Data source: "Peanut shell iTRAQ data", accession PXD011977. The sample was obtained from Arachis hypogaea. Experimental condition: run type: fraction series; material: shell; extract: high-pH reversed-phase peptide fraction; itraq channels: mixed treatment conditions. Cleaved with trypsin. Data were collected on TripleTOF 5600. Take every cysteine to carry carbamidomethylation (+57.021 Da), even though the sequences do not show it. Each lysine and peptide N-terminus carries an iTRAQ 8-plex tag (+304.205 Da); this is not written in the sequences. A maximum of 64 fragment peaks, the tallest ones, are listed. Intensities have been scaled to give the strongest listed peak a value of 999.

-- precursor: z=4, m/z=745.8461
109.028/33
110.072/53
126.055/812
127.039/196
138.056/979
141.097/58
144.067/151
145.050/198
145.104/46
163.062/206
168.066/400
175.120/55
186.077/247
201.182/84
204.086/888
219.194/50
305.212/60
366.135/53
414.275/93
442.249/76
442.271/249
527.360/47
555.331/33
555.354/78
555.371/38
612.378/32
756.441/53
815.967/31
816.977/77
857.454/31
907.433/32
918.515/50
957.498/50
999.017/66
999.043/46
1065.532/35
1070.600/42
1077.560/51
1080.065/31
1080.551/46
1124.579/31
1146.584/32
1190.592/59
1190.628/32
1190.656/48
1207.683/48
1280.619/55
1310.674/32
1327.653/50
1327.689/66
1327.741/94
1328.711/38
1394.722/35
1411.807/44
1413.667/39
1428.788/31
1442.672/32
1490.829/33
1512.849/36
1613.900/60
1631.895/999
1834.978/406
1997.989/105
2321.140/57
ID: HIGINVNTTR plus an N-glycan near 1550 Da; its composition is open, taking the precursor as the M+2 isotope peak
Confidence: 90%
Peak labels:
y1+	175.120
b1+	442.271
b2+	555.354
b3+	612.378
y8-NH3+	857.454
a1+	414.275
a2+	527.360
HexNAc fragment	138.056
HexNAc fragment	144.067
HexNAc-2H2O	168.066
HexNAc-H2O	186.077
HexNAc	204.086
HexHexNAc	366.135
Y3++	999.017
Y4++	1080.065
Y1+	1631.895
Y2+	1834.978
Y5+	2321.140
Imm-H	110.072
tag ion	305.212